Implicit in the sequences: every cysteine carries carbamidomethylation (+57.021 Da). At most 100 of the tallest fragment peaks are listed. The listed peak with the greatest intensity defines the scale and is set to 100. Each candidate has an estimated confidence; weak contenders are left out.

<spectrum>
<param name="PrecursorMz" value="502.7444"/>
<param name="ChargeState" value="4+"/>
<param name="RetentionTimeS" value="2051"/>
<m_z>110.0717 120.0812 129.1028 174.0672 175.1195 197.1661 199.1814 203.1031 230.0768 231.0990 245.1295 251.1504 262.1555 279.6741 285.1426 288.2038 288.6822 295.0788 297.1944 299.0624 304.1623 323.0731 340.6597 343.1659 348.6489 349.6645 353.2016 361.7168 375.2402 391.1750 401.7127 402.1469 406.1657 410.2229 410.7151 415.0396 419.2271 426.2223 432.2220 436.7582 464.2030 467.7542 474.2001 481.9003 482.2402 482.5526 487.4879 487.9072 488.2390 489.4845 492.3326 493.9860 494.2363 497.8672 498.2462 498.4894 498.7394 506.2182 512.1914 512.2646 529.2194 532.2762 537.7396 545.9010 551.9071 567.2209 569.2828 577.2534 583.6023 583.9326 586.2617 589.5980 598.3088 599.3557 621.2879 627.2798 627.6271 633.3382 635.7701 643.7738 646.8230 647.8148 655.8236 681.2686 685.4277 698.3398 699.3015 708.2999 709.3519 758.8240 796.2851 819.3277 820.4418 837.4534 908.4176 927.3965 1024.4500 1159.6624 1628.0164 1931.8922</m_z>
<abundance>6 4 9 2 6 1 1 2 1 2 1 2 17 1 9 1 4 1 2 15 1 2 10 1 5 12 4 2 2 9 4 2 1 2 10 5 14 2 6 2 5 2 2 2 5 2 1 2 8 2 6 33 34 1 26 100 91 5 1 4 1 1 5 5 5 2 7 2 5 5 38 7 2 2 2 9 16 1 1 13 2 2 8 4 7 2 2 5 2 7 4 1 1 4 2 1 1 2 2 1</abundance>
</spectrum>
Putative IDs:
  KLIHTEDPFNDEHQER, firm, 99%
Modified residues: none; Elemental formula: C86H130N26O30; Calculated monoisotopic mass: 2006.9446 Da; Intensity explained: 66%; Bond coverage: 15 of 15; Neutral mass: 2006.948 Da; Order not shown by the fragments: none
Assigned peaks: {"175.1195": "y1", "304.1623": "y2", "432.2220": "y3", "569.2828": "y4", "285.1426": "y4++", "349.6645": "y5++", "927.3965": "y7", "464.2030": "y7++", "537.7396": "y8++", "586.2617": "y9++", "391.1750": "y9+++", "643.7738": "y10++", "708.2999": "y11++", "758.8240": "y12++", "506.2182": "y12+++", "551.9071": "y13+++", "589.5980": "y14+++", "627.2798": "y15+++", "492.3326": "b4", "297.1944": "b5++", "361.7168": "b6++", "837.4534": "b7", "419.2271": "b7++", "467.7542": "b8++", "598.3088": "b10++", "655.8236": "b11++", "340.6597": "y5-H2O++", "529.2194": "y8-NH3++", "577.2534": "y9-H2O++", "699.3015": "y11-H2O++", "288.6822": "b5-NH3++", "353.2016": "b6-NH3++", "410.2229": "b7-H2O++", "410.7151": "b7-NH3++", "532.2762": "b9-H2O++", "646.8230": "b11-H2O++", "908.4176": "b15-H2O++", "498.2462": "prec-H2O++++", "498.4894": "prec-NH3++++", "203.1031": "int(TE-CO)", "230.0768": "int(ND)", "231.0990": "int(TE)", "245.1295": "int(PF)", "251.1504": "int(IH)", "474.2001": "int(DPFN)", "110.0717": "immonium H", "120.0812": "immonium F", "498.7394": "prec-NH3++++ isotope"}

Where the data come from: Taxonomy: Homo sapiens. Proteins were digested with trypsin. Tandem mass spectra were obtained by HCD.